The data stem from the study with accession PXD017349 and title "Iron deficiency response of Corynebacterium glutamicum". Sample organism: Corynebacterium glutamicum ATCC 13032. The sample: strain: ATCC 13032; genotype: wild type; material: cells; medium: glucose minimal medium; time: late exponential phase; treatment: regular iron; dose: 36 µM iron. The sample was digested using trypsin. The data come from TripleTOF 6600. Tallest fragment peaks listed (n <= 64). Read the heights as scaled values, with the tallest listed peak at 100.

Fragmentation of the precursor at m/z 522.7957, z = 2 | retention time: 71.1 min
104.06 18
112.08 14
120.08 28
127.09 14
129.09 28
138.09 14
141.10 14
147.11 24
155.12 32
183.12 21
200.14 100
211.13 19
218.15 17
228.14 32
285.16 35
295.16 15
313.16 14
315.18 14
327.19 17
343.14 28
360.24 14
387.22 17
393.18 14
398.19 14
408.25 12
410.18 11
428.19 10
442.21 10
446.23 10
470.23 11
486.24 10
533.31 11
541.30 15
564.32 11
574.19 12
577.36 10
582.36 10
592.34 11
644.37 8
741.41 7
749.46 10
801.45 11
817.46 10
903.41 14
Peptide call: NLGNLLAMAK
Probability: 0.98
Modified residues: none
Precursor error: -2.8 ppm
Explained intensity: 32%
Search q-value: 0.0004
From protein: Homoserine O-acetyltransferase (metXA, O68640)
Species: Corynebacterium glutamicum
Order not fixed by the main ion series: N1-L2, N4-L5, L6-M8
Peak annotations:
immonium M 104.06
y1 147.11
a2 200.14
y2 218.15
b2 228.14
b3 285.16
y5 533.31
y8 817.46